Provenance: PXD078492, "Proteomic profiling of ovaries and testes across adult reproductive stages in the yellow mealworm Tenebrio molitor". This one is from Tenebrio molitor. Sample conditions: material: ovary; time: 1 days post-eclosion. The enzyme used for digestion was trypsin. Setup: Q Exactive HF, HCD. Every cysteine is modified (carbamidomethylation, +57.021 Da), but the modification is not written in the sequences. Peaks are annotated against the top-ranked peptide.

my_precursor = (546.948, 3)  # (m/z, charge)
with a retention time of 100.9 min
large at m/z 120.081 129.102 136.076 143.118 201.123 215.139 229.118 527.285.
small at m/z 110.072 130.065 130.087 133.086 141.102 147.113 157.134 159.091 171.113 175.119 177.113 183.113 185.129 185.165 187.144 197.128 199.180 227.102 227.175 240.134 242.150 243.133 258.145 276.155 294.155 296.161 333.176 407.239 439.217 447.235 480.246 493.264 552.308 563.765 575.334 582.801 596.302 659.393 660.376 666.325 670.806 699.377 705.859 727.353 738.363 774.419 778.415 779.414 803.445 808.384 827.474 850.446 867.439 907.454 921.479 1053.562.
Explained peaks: 147.113: y1 +K; 276.155: y2 +E; 439.217: y3 +Y; 552.308: y4 +L; 699.377: y5 +F; 827.474: y6 +K; 1053.562: y8 +PE; 527.285: y8 2+; 705.859: y11 2+ +DLE; 229.118: b2 +DL; 129.102: y1-H2O; 130.087: y1-NH3; 258.145: y2-H2O; 582.801: y9-H2O 2+; 738.363: b12-NH3 2+; 201.123: a2; 215.139: internal LE-CO; 227.102: internal EP; 243.133: internal LE; 778.415: internal PEKFLY; 120.081: immonium F; 136.076: immonium Y
Best candidate: DLDLEPEKFLYEK
Probability correct: 0.99
Formula: C76H115N15O25 | Calculated mass: 1637.8189 Da | Backbone bonds with an ion: 8 of 12 | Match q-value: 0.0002 | Species: Tenebrio molitor